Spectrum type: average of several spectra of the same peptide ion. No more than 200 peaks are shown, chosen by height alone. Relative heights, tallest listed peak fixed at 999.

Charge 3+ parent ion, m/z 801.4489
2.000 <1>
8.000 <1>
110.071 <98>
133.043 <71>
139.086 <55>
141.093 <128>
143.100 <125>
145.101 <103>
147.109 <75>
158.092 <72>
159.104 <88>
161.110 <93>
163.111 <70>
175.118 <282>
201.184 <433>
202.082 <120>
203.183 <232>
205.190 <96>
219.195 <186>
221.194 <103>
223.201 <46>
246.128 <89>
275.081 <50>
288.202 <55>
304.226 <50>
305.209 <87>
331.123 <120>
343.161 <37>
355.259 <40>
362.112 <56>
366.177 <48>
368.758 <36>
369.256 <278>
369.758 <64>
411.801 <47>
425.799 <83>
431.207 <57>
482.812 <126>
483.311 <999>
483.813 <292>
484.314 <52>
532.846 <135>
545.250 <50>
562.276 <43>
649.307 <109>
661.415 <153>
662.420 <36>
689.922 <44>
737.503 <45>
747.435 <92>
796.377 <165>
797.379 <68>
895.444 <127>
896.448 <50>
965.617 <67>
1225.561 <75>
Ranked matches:
- (+304.21)-K(+304.21)LDVISNEVFSNC(+57.02)LR	0.99
PTMs: an iTRAQ 8-plex tag on the N-terminus, an iTRAQ 8-plex tag on K1 and carbamidomethylation on C13 | Bonds covered: 12 of 14 | Protein: Fructose-1,6-bisphosphatase 1, chloroplastic (CFBP1, P25851) | Order taken from the database: S6-N7, N12-C13
What each peak is: y1 at 175.118; y2 at 288.202; y4 at 562.276; y5 at 649.307; y6 at 796.377; y7 at 895.444; y10 at 1225.561; b1 at 737.503; b1++ at 369.256; b2++ at 425.799; b3 at 965.617; b3++ at 483.311; b4++ at 532.846; b7++ at 689.922; y1-NH3 at 158.092; y3-NH3 at 431.207; y4-NH3 at 545.250; internal-SN at 202.082; internal-NC(+57.02) at 275.081; internal-SNE at 331.123; internal-NEV at 343.161; internal-SNC(+57.02) at 362.112; imm. C(cam) at 133.043; intact tag at 305.209; b1++ isotope at 369.758; b3++ isotope at 483.813; b3++ 2nd isotope at 484.314; y6 isotope at 797.379; y7 isotope at 896.448

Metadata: The sample was sourced from Arabidopsis thaliana. Precursor fragmentation: HCD.